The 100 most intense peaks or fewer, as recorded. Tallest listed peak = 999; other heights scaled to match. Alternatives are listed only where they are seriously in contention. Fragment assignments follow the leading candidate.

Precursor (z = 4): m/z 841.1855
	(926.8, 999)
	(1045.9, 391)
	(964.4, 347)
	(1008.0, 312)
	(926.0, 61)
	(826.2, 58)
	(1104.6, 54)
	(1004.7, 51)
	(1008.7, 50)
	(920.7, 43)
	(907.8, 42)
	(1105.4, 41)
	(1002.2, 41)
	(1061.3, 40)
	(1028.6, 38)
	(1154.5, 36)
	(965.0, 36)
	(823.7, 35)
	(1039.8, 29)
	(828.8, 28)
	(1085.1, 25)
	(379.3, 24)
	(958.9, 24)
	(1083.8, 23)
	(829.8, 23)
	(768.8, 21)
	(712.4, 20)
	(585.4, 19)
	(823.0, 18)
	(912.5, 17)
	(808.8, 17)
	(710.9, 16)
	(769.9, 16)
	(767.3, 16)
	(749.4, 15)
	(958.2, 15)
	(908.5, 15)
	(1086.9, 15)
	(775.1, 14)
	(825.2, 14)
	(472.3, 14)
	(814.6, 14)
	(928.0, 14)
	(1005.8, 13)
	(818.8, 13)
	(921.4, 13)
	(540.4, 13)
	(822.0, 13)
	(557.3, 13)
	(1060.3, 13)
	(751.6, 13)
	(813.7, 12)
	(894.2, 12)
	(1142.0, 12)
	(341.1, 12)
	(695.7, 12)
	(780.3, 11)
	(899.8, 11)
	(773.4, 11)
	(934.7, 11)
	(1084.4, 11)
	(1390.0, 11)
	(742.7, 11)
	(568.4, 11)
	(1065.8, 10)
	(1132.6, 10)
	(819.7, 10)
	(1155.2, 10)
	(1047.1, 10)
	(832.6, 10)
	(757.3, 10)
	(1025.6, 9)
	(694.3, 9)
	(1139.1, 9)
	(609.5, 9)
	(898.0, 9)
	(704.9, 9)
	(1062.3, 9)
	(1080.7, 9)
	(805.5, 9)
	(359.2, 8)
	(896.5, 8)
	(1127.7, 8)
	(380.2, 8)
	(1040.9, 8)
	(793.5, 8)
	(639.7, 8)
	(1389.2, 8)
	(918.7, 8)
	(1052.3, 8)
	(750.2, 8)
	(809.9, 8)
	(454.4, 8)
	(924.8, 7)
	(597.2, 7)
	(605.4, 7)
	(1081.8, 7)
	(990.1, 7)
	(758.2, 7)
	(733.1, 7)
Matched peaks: 712.4 y12++; 826.2 y14++; 907.8 y15++; 1028.6 y17++; 926.8 y24+++; 1008.0 y26+++; 1045.9 y27+++; 1083.8 y28+++; 964.4 y16++ or y25+++
Proposed sequence: LNLMIPSSSHLIELYNIC(cam)SHPQANIYTPK(+8)
Chance of being right: 99%
Calculated mass: 3360.7090 Da; Error: +1.2 ppm; Protein match: Uncharacterized protein (NWMN_2580, A0A0H3KAX6)

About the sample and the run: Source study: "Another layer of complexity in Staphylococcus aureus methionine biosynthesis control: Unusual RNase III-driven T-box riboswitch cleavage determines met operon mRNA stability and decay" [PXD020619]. This one is from Staphylococcus aureus subsp. aureus str. Newman. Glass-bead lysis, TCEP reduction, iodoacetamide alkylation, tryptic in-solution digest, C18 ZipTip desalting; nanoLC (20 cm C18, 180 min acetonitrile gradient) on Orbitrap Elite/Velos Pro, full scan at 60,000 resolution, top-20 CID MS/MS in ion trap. enzyme=trypsin. MS2 fragmentation method: CID. MS2 resolution: low (0.5 m/z tolerance).